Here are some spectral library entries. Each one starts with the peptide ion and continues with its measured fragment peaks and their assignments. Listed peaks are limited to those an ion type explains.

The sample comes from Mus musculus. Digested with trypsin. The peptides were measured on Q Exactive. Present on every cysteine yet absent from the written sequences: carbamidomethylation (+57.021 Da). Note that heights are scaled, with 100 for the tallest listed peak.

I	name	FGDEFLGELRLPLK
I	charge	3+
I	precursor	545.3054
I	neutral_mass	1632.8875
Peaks
120.081 (100) "imm(F)";
129.102 (13) "y1-H2O";
130.086 (5) "y1-NH3";
147.113 (10) "y1";
173.057 (4) "int GD";
177.102 (4) "a2";
205.098 (4) "b2";
245.076 (5) "int DE";
302.099 (10) "int GDE";
320.123 (4) "b3";
357.248 (4) "y3";
519.840 (5) "y9 2+";
739.522 (4) "y6";
743.923 (4) "y13 2+";
766.338 (5) "b7";
925.575 (24) "y8";
1038.665 (5) "y9"
Est. probability: 99%